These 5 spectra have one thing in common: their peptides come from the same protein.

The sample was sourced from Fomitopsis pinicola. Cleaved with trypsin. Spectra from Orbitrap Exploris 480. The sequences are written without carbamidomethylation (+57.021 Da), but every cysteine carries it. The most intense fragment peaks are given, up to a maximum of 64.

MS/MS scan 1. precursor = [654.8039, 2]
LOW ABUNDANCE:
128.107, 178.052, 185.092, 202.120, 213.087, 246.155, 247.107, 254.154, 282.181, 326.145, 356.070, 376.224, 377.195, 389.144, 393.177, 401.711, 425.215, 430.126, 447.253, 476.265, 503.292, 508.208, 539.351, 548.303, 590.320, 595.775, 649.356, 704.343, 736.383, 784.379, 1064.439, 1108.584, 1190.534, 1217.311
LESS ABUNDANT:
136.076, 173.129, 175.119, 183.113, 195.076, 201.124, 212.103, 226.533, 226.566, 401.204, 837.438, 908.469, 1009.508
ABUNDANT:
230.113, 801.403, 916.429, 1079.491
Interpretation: TQYDPNNVMAR
Estimated confidence: very strong, 99%
Matched peaks: 136.076 -> immonium Y, 175.119 -> y1, 202.120 -> a2, 212.103 -> b2-H2O, 213.087 -> b2-NH3, 230.113 -> b2, 246.155 -> y2, 326.145 -> internal PNN, 377.195 -> y3, 393.177 -> b3, 401.204 -> y7^2, 425.215 -> internal PNNV, 476.265 -> y4, 508.208 -> b4, 704.343 -> y6, 784.379 -> y7-NH3, 801.403 -> y7, 916.429 -> y8, 1079.491 -> y9, 1190.534 -> y10-NH3

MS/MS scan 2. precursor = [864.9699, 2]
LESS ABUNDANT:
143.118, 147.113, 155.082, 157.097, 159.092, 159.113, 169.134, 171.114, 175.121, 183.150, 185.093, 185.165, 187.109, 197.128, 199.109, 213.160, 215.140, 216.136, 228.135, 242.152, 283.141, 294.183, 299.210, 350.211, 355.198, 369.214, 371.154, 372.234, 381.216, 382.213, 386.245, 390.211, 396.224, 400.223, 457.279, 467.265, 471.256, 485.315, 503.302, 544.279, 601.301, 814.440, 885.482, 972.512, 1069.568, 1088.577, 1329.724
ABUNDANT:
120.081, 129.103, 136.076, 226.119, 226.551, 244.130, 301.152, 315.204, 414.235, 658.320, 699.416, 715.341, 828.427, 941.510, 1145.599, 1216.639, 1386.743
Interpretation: VSGVGIAGFILGGGYSFK
Estimated confidence: very strong, 99%
Matched peaks: 120.081 -> immonium F, 129.103 -> y1-H2O, 136.076 -> immonium Y, 143.118 -> internal GI-CO, 147.113 -> y1, 157.097 -> internal GV, 159.113 -> a2, 171.114 -> internal GI, 187.109 -> b2, 216.136 -> a3, 226.119 -> b3-H2O, 228.135 -> internal LGG, 242.152 -> internal GIA, 244.130 -> b3, 294.183 -> y2, 301.152 -> internal SGVG, 381.216 -> y3, 382.213 -> b5-H2O, 400.223 -> b5, 471.256 -> y9^2, 544.279 -> y4, 601.301 -> y5, 658.320 -> y6, 715.341 -> y7, 828.427 -> y8, 941.510 -> y9, 1088.577 -> y10, 1145.599 -> y11, 1216.639 -> y12, 1329.724 -> y13, 1386.743 -> y14

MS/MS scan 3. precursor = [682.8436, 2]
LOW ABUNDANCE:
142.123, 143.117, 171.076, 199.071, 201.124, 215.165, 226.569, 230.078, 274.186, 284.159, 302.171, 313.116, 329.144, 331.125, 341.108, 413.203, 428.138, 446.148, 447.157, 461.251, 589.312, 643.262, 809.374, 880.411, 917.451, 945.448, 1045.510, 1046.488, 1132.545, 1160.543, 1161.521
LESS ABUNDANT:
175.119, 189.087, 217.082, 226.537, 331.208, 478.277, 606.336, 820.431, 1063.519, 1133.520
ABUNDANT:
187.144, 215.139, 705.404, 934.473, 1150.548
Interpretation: TLSENDVQFGVR
Estimated confidence: very strong, 99%
Matched peaks: 175.119 -> y1, 187.144 -> a2, 189.087 -> internal SE-CO, 199.071 -> internal SE-H2O, 201.124 -> internal LS, 215.139 -> b2, 217.082 -> internal SE, 230.078 -> internal ND, 274.186 -> y2, 284.159 -> b3-H2O, 302.171 -> b3, 313.116 -> internal SEN-H2O, 329.144 -> internal NDV, 331.125 -> internal SEN, 331.208 -> y3, 413.203 -> b4-H2O, 446.148 -> internal SEND, 461.251 -> y4-NH3, 478.277 -> y4, 589.312 -> y5-NH3, 606.336 -> y5, 643.262 -> b6-NH3, 705.404 -> y6, 820.431 -> y7, 917.451 -> y8-NH3, 934.473 -> y8, 1045.510 -> y9-H2O, 1046.488 -> y9-NH3, 1063.519 -> y9, 1132.545 -> y10-H2O, 1133.520 -> y10-NH3, 1150.548 -> y10

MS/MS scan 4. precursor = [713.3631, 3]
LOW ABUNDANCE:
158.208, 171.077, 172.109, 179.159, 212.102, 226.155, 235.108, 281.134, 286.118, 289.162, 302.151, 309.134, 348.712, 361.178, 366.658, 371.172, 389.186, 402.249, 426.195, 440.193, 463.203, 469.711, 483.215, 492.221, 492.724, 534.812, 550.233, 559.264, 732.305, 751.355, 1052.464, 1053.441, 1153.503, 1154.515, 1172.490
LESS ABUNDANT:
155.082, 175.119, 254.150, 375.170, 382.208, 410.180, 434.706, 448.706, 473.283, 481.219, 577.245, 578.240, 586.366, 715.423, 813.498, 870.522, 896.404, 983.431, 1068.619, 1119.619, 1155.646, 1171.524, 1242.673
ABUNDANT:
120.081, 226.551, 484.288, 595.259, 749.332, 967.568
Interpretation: GGGHTANPGFSSTPGVQIALNR
Estimated confidence: very strong, 99%
Matched peaks: 120.081 -> immonium F, 155.082 -> internal PG, 175.119 -> y1, 212.102 -> internal NP, 235.108 -> internal FS, 254.150 -> internal PGV, 281.134 -> a4, 289.162 -> y2, 302.151 -> internal PGF, 309.134 -> b4, 366.658 -> b9-NH3^2, 375.170 -> b9^2, 382.208 -> internal PGVQ, 402.249 -> y3, 410.180 -> b5, 440.193 -> b10-NH3^2, 448.706 -> b10^2, 463.203 -> b6-H2O, 473.283 -> y4, 481.219 -> b6, 483.215 -> b11-H2O^2, 484.288 -> y9^2, 492.221 -> b11^2, 534.812 -> y10^2, 577.245 -> b7-H2O, 578.240 -> b7-NH3, 586.366 -> y5, 595.259 -> b7, 732.305 -> b9-NH3, 749.332 -> b9, 813.498 -> y7, 870.522 -> y8, 896.404 -> b10, 967.568 -> y9, 983.431 -> b11, 1052.464 -> b12-H2O, 1053.441 -> b12-NH3, 1068.619 -> y10, 1153.503 -> b13-H2O, 1154.515 -> b13-H2O isotope, 1155.646 -> y11, 1171.524 -> b13, 1242.673 -> y12

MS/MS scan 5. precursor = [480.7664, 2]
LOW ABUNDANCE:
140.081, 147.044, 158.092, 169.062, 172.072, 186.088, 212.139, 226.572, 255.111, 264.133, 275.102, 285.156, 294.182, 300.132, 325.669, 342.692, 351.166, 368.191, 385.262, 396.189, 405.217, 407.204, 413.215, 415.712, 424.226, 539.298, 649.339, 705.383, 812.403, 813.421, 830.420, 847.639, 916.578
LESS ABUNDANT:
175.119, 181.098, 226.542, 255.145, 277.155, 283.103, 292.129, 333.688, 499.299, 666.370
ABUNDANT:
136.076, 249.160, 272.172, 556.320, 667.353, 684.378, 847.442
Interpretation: LYQGNLPR
Estimated confidence: very strong, 99%
Matched peaks: 136.076 -> immonium Y, 158.092 -> y1-NH3, 172.072 -> internal GN, 175.119 -> y1, 186.088 -> internal QG, 249.160 -> a2, 255.145 -> y2-NH3, 264.133 -> internal YQ-CO, 272.172 -> y2, 277.155 -> b2, 285.156 -> internal GNL, 292.129 -> internal YQ, 300.132 -> internal QGN, 342.692 -> y6^2, 405.217 -> b3, 413.215 -> internal QGNL, 415.712 -> y7-NH3^2, 424.226 -> y7^2, 499.299 -> y4, 539.298 -> y5-NH3, 556.320 -> y5, 667.353 -> y6-NH3, 684.378 -> y6, 830.420 -> y7-NH3, 847.442 -> y7

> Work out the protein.
FAD-binding PCMH-type domain-containing protein (FOMPIDRAFT_83615, S8E0Q3, Fomitopsis schrenkii).

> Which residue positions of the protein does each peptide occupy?
TLSENDVQFGVR (83-94), GGGHTANPGFSSTPGVQIALNR (95-116), VSGVGIAGFILGGGYSFK (156-173), LYQGNLPR (455-462), TQYDPNNVMAR (468-478).

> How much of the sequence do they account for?
Sequence coverage is 15% (71 of 484 residues).